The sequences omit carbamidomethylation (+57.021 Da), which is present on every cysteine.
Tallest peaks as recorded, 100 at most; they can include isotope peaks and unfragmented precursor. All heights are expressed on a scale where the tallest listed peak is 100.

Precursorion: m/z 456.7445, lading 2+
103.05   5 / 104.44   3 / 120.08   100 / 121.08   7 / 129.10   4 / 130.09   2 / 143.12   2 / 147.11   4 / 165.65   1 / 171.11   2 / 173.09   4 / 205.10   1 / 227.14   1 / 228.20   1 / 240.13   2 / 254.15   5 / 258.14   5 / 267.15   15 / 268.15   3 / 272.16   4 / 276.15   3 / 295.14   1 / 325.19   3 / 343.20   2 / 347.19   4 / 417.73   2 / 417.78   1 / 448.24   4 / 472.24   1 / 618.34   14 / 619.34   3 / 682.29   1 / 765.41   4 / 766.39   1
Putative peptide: FFGLTAEK
How sure: 99%
PTMs: none
Monoisotopic mass: 911.4753 Da
Error: -0.9 ppm
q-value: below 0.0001
Protein: Transketolase (tkt, A0ABR4R9H4)
Location: 673-680
Measured neutral mass: 911.474 Da
Residues whose order the peaks leave open: G3-L4
Labelled peaks:
mz,ion
147.11,y1
276.15,y2
347.19,y3
448.24,y4
618.34,y6
765.41,y7
295.14,b2
129.10,y1-H2O
130.09,y1-NH3
258.14,y2-H2O
272.16,y5-H2O(2+)
267.15,a2
143.12,internal-GL-CO
171.11,internal-GL
173.09,internal-TA
205.10,internal-FG
343.20,internal-GLTA
120.08,imm. F
121.08,imm. F iso1
268.15,a2 iso1
619.34,y6 iso1

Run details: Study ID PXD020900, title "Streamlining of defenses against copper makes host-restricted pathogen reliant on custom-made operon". Origin (species): Bordetella bronchiseptica. Conditions of this sample: material: cells; medium: Stainer-Scholte medium. Protein digestion was performed with trypsin. Spectra were acquired on Q Exactive.